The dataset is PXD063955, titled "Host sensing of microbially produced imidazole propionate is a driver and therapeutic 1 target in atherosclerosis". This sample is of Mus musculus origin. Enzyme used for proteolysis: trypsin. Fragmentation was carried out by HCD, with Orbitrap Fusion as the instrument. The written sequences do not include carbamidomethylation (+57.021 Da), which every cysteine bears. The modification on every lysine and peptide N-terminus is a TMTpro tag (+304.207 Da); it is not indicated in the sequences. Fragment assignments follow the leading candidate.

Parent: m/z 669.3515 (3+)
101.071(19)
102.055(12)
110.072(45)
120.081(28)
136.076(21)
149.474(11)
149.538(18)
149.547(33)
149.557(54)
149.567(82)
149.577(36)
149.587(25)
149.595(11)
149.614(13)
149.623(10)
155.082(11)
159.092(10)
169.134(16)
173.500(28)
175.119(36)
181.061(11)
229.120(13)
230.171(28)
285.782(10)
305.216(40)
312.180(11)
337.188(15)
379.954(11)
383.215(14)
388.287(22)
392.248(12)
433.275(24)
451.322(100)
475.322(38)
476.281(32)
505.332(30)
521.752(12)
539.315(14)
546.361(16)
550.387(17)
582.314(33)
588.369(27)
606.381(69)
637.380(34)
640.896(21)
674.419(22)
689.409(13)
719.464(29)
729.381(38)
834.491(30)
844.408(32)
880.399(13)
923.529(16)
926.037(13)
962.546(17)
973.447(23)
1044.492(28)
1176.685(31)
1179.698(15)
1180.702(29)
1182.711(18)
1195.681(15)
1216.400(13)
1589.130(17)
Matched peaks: 175.12 y1 +R, 312.18 y2 +H, 383.22 y3 +A, 582.31 y5 +AQ, 729.38 y6 +F, 844.41 y7 +D, 973.45 y8 +E, 1044.49 y9 +A, 392.25 b1 +S, 505.33 b2 +L, 606.38 b3 +T, 719.46 b4 +L, 834.49 b5 +D, 962.55 b6 +Q, 588.37 b3-H2O, 101.07 immonium Q, 102.06 immonium E, 110.07 immonium H, 120.08 immonium F, 305.22 cleaved tag
Interpretation: SLTLDQAEDFAQAHR
Confidence in the match: 90%
Modifications: only the fixed ones
Formula: C80[13C]7H137N23[15N]2O29
Monoisotopic mass: 2005.0190 Da
Mass error: +6.8 ppm
Explained intensity: 36%
Cleavages seen: 13 of 14
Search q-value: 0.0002
Organism: Mus musculus
Order taken from the database: A11-Q12